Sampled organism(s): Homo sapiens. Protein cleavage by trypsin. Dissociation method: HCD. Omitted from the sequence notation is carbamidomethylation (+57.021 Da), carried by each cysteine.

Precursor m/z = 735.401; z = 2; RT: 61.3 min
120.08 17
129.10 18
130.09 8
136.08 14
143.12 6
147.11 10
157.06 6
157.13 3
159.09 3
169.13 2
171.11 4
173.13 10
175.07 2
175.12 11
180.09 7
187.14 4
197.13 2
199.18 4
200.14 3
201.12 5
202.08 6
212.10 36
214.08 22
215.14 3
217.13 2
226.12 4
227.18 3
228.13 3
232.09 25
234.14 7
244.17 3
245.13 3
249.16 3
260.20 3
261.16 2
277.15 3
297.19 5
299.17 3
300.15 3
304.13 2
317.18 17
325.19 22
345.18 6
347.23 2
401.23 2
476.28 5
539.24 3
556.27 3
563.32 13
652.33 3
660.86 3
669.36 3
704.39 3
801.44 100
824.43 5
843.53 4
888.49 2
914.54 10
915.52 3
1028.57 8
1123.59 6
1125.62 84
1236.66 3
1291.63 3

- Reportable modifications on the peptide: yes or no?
  Yes. The peptide carries the following: deamidation on Q10.

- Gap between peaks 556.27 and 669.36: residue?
  With a residue mass of 113.08, leucine or isoleucine (L/I) matches the gap of 113.09.

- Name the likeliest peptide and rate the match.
    SSGLPNIPVQ(deam)TISR (99%)

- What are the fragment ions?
  143.12 int(GL-CO); 157.06 b2-H2O+; 169.13 int(PV-CO); 171.11 int(GL); 173.13 int(IS-CO); 175.07 b2+; 175.12 y1+; 187.14 int(TI-CO); 197.13 int(PV); 200.14 int(NI-CO); 201.12 int(IS); 212.10 int(PN); 214.08 b3-H2O+; 215.14 int(TI); 228.13 int(NI); 232.09 b3+; 245.13 y2-NH3+; 317.18 a4+; 325.19 int(LPN); 345.18 b4+; 401.23 y7++; 476.28 y4+; 539.24 b6-NH3+; 556.27 b6+; 563.32 y10++; 652.33 b7-NH3+; 669.36 b7+; 704.39 y6+; 801.44 y7+; 1028.57 y9+; 1125.62 y10+